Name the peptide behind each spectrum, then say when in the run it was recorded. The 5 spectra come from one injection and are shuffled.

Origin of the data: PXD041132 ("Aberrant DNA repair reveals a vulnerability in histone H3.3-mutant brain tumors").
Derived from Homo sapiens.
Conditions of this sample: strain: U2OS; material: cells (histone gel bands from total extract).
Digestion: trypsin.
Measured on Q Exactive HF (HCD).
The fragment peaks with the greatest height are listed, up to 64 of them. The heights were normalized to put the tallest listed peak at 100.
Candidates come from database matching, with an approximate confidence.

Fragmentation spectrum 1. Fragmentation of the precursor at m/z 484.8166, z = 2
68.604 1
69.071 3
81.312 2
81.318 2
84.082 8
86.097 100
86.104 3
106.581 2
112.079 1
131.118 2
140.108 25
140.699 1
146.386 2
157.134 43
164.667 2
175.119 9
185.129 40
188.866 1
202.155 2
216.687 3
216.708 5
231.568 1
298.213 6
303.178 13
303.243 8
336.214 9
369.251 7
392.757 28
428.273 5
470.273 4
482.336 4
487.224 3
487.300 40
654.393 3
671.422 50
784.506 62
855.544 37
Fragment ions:
86.097  imm L/I
157.134  a2
175.119  y1
185.129  b2
298.213  b3
303.178  y2
336.214  y4^2+
369.251  internal K[Propionyl]K[Propionyl]
392.757  y5^2+
428.273  y6^2+
470.273  y3-NH3
482.336  b4
487.300  y3
654.393  y4-NH3
671.422  y4
784.506  y5
855.544  y6
Top hit: IALK[Propionyl]K[Propionyl]QR
Confidence in the match: probable, 90%
tR = 43.2 min

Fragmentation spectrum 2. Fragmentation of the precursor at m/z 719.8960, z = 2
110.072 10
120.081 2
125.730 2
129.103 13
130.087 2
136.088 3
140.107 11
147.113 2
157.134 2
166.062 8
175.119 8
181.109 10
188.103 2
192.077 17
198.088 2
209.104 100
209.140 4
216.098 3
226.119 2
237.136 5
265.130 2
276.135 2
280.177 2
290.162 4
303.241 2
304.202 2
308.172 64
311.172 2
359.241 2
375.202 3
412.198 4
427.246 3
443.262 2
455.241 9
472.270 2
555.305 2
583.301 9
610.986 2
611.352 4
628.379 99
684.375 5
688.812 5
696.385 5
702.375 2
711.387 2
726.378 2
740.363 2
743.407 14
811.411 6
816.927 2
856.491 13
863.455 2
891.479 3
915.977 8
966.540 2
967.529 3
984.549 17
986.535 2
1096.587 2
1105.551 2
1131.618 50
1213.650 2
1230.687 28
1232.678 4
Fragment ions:
110.072  imm H
120.081  imm F
175.119  y1
181.109  a2
209.104  b2
209.140  internal HV-CO
237.136  internal HV
276.135  internal FQ
280.177  a3
290.162  b3-H2O
308.172  b3
359.241  y2
375.202  internal VFQ
427.246  a4
443.262  y3-NH3
455.241  b4
555.305  a5
583.301  b5
611.352  y5-NH3
628.379  y5
684.375  y11^2+
696.385  b6
711.387  p-NH3^2+
726.378  y6-NH3
743.407  y6
811.411  b7
856.491  y7
966.540  y8-H2O
967.529  y8-NH3
984.549  y8
1131.618  y9
1213.650  y10-NH3
1230.687  y10
Top hit: AHVFQIDPATK[Propionyl]R
Confidence in the match: probable, 90%
tR = 48.2 min

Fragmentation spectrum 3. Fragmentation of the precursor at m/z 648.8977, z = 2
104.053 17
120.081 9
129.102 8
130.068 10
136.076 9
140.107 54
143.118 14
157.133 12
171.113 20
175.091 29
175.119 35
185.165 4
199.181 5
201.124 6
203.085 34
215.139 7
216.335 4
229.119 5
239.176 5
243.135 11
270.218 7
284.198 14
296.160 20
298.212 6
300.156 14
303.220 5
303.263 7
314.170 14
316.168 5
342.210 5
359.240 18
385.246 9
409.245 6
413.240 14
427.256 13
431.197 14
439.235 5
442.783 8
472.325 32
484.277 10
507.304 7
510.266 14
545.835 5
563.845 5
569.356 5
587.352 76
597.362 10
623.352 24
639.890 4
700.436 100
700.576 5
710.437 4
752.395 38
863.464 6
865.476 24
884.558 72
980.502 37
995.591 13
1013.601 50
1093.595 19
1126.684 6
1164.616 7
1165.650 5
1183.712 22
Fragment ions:
143.118  a2
171.113  b2
175.119  y1
201.124  internal LD-CO
215.139  internal LE-CO
229.119  internal LD
243.135  internal LE
270.218  internal K[Propionyl]L-CO
284.198  b3
296.160  internal EK[Propionyl]-H2O
298.212  internal K[Propionyl]L
300.156  internal GLE
314.170  internal EK[Propionyl]
359.240  y2
385.246  a4
409.245  internal LEK[Propionyl]-H2O
413.240  b4
427.256  internal LEK[Propionyl]
442.783  y6^2+
472.325  y3
484.277  internal GLEK[Propionyl]
507.304  y7^2+
563.845  y8^2+
587.352  y4
597.362  b5
639.890  p-H2O^2+
700.436  y5
884.558  y6
995.591  y7-H2O
1013.601  y7
1126.684  y8
1183.712  y9
Top hit: LGLEK[Propionyl]LDLK[Propionyl]R
Confidence in the match: probable, 90%
tR = 60.5 min

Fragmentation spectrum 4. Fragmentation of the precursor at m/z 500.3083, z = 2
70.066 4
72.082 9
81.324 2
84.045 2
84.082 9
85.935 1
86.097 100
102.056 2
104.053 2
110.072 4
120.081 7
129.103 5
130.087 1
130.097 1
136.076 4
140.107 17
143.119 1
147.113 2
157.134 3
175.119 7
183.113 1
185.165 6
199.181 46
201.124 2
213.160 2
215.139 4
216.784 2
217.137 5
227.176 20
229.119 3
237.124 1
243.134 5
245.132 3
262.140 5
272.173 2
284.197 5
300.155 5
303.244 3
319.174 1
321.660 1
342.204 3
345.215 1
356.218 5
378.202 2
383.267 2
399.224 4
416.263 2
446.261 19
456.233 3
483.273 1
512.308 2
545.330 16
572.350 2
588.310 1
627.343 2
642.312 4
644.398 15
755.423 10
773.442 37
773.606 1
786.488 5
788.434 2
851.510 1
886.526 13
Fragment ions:
72.082  imm V
84.045  imm E-H2O
84.082  imm K-NH3
86.097  imm L/I
102.056  imm E
129.103  y1-H2O
130.087  y1-NH3
147.113  y1
199.181  a2
201.124  internal EV-CO
215.139  internal LE-CO
227.176  b2
229.119  internal EV
243.134  internal LE
262.140  y2
284.197  internal VK[Propionyl]
300.155  internal K[Propionyl]D
342.204  internal LEV
356.218  b3
383.267  internal VVK[Propionyl]
399.224  internal VK[Propionyl]D
446.261  y3
512.308  internal EVVK[Propionyl]
545.330  y4
644.398  y5
773.442  y6
886.526  y7
Top hit: ILEVVK[Propionyl]DK
Confidence in the match: probable, 90%
tR = 46.9 min

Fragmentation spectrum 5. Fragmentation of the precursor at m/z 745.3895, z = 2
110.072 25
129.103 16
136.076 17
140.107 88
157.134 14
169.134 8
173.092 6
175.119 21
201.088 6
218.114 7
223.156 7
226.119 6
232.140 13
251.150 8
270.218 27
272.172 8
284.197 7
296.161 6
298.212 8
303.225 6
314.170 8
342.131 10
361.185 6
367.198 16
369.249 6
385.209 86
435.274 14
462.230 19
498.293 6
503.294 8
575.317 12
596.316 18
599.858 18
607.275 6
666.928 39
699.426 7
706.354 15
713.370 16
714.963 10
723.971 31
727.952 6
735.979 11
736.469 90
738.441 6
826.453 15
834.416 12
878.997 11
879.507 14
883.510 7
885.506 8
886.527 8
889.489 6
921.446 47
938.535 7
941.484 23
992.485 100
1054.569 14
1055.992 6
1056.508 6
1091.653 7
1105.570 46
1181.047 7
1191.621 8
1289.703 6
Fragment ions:
173.092  a2
175.119  y1
201.088  b2
232.140  y2
361.185  y3
367.198  b3-H2O
369.249  internal K[Propionyl]IA
385.209  b3
462.230  y4
498.293  b4
575.317  y5
706.354  y6
834.416  y7
921.446  y8
992.485  y9
1105.570  y10
1289.703  y11
Top hit: AEK[Propionyl]IASQMITEGR
Confidence in the match: probable, 90%
tR = 49.0 min